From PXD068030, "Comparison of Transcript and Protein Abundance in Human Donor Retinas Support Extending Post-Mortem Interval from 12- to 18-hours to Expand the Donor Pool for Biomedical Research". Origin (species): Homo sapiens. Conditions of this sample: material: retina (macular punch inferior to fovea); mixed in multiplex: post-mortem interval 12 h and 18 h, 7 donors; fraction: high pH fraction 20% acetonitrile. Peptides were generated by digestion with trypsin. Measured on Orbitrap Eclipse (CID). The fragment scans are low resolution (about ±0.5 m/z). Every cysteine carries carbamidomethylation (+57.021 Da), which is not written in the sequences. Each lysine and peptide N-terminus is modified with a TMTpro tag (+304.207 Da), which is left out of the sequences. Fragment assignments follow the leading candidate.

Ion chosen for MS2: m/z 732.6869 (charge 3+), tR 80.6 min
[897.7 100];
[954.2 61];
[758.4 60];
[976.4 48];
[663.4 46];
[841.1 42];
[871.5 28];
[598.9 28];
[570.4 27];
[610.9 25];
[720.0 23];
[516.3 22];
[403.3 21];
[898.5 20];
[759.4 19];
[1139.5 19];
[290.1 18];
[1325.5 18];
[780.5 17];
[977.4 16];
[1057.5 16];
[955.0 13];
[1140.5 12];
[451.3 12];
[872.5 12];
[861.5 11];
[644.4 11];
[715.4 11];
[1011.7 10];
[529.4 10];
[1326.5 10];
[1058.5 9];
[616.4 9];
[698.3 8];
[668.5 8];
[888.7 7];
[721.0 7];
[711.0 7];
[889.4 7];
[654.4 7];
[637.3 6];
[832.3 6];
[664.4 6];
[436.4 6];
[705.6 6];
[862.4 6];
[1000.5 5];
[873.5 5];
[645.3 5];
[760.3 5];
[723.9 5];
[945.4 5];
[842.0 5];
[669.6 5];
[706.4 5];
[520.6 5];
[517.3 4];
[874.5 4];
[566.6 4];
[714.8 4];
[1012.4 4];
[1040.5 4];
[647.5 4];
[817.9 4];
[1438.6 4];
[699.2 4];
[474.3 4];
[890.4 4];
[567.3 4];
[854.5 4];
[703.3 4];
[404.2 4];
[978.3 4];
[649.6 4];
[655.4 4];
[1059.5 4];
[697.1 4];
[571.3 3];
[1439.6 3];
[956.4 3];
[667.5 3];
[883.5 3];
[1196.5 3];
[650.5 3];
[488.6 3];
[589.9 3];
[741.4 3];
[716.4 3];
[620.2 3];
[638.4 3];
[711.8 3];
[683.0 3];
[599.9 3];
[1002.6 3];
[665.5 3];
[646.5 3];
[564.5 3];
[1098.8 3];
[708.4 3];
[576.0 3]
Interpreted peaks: 290.1 -> y2 +DR | 403.3 -> y3 +L | 516.3 -> y4 +L | 644.4 -> y5 +Q | 758.4 -> y6 +N | 871.5 -> y7 +I | 436.4 -> y7²⁺ | 1000.5 -> y8 +E | 1057.5 -> y9 +G | 529.4 -> y9²⁺ | 610.9 -> y10²⁺ +Y | 668.5 -> y11²⁺ +D | 698.3 -> b3 +YDD | 976.4 -> b5 +YD | 1139.5 -> b6 +Y | 570.4 -> b6²⁺ | 1196.5 -> b7 +G | 598.9 -> b7²⁺ | 1325.5 -> b8 +E | 663.4 -> b8²⁺ | 1438.6 -> b9 +I | 720.0 -> b9²⁺ | 841.1 -> b11²⁺ +NQ | 897.7 -> b12²⁺ +L | 954.2 -> b13²⁺ +L | 1011.7 -> b14²⁺ +D | 404.2 -> y3 isotope | 517.3 -> y4 isotope | 645.3 -> y5 isotope | 699.2 -> b3 isotope | 759.4 -> y6 isotope | 872.5 -> y7 isotope | 977.4 -> b5 isotope | 1058.5 -> y9 isotope | 1140.5 -> b6 isotope | 1326.5 -> b8 isotope | 1439.6 -> b9 isotope
Best match: YDDYDYGEINQLLDR (very strong)
Modified residues: only the fixed ones
Chemical formula: C91[13C]7H143N21[15N]2O34
Theoretical neutral mass: 2195.0343 Da
Intensity explained: 70%
Backbone bonds with an ion: 12 of 14
Neutral mass: 2195.039 Da
Order not fixed by the main ion series: Y1-D3